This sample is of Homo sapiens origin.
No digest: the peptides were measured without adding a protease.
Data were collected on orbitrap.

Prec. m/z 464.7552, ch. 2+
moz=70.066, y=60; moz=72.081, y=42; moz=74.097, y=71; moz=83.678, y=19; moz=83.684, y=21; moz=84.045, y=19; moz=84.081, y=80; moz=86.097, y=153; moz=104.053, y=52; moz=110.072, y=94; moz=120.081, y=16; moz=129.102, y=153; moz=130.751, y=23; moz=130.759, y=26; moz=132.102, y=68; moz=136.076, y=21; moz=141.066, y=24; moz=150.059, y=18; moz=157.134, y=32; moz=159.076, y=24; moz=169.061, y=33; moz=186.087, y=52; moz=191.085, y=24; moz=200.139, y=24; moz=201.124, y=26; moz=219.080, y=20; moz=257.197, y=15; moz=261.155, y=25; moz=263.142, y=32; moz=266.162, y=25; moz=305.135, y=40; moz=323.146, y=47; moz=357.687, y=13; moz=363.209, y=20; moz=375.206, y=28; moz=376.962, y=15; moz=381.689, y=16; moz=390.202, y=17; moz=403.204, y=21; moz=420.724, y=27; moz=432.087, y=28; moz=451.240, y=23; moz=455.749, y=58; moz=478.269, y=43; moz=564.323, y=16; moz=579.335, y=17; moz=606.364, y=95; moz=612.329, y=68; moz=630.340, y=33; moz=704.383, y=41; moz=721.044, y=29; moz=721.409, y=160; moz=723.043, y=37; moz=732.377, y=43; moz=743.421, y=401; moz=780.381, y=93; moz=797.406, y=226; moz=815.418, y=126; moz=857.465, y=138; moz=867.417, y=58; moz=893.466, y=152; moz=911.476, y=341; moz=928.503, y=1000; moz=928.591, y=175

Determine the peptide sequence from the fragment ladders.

The neutral mass of the precursor (m/z 464.7552, 2+) is 927.496 Da.

y ions: C-terminus first, starting mass water plus a proton (19.018):
y1 132.102: +113.084 = L/I
y2 263.142: +131.040 = M
y4 478.269: +215.127 = possibly K + S (order not shown)
y5 606.364: +128.095 = K
y6 743.421: +137.057 = H
y7 857.465: +114.044 = N
From the last y ion up to MH+: 71.04 = A

b ladder as read from the N-terminus, with a proton (1.007) as the base:
b2 186.087: +185.080 = possibly A + N, or G + Q (order not shown)
b3 323.146: +137.059 = H
b4 451.240: +128.094 = K
b5 579.335: +128.095 = K
b7 797.406: +218.071 = possibly A + M(+15.99), or M + S (order not shown)
The gap from the last b ion to the whole peptide (MH+, less water) is 113.09, which corresponds to L/I

b 579.335 plus y 263.142 differs from the neutral mass plus two protons by 87.03 = S

Match = ANHKKSML, mass (calc.) = 927.496 Da. Telling L from I takes more than these masses.

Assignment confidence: high, 99%
Interpreted peaks: 132.102 y(1) | 263.142 y(2) | 478.269 y(4) | 606.364 y(5) | 743.421 y(6) | 857.465 y(7) | 186.087 b(2) | 323.146 b(3) | 451.240 b(4) | 579.335 b(5) | 797.406 b(7) | 363.209 y(6)-H2O^2 | 420.724 y(7)-NH3^2 | 169.061 b(2)-NH3 | 305.135 b(3)-H2O | 780.381 b(7)-NH3 | 390.202 b(7)-H2O^2 | 455.749 precursor-H2O^2 | 928.503 precursor | 84.081 imm K-NH3 | 86.097 imm L/I | 104.053 imm M | 110.072 imm H